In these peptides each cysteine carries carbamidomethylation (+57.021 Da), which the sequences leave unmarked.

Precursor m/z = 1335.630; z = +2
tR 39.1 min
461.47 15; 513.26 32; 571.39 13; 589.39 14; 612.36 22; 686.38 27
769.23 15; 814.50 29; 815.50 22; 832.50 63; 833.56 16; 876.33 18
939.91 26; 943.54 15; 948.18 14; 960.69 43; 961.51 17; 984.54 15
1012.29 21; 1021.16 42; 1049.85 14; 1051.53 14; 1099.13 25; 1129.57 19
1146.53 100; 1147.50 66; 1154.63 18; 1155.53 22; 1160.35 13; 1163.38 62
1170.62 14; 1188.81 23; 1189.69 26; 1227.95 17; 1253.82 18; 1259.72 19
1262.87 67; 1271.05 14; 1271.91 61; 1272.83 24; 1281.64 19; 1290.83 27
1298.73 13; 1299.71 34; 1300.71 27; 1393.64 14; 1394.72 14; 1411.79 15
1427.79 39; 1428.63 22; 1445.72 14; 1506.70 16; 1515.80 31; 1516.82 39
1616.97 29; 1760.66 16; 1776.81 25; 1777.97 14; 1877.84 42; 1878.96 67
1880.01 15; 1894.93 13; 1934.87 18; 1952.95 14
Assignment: ESEQGVYTCTAQGIWKNEQKGEK
Certainty: near certain
Modified residues: only the fixed ones
Chemical formula: C113H176N32O41S
Share of listed intensity explained: 61%
Bonds covered: 16 of 22
Protein: Complement C1r subcomponent (C1R, P00736)
Residues: 421-443
Taxon: Homo sapiens
Order not shown by the fragments: S2-E3, G5-V6, A11-G13, K20-E22
Peak assignments:
* 461.47 = y4+
* 589.39 = y5+
* 832.50 = y7+
* 960.69 = y8+
* 1146.53 = y9+
* 1259.72 = y10+
* 1515.80 = y13+
* 1616.97 = y14+
* 1776.81 = y15+
* 1877.84 = y16+
* 1021.16 = y17++
* 1099.13 = y19++
* 1163.38 = y20++
* 1271.05 = y22++
* 1155.53 = b10+
* 1411.79 = b13+
* 1952.95 = b17+
* 1262.87 = b22++
* 571.39 = y5-H2O+
* 814.50 = y7-H2O+
* 943.54 = y8-NH3+
* 1129.57 = y9-NH3+
* 1298.73 = y11-H2O+
* 1299.71 = y11-NH3+
* 513.26 = b5-H2O+
* 612.36 = b6-H2O+
* 876.33 = b8-H2O+
* 1393.64 = b13-H2O+
* 1506.70 = b14-H2O+
* 1934.87 = b17-H2O+
* 833.56 = y7+ M+1
* 961.51 = y8+ M+1
* 1147.50 = y9+ M+1
* 1300.71 = y11-NH3+ M+1
* 1777.97 = y15+ M+1

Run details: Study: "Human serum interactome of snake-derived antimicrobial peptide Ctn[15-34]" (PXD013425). This one is from Homo sapiens. Digestion of the proteins employed trypsin. Note that the data were acquired on LTQ Orbitrap Velos with CID fragmentation. The fragment scans are low resolution (about ±0.5 m/z).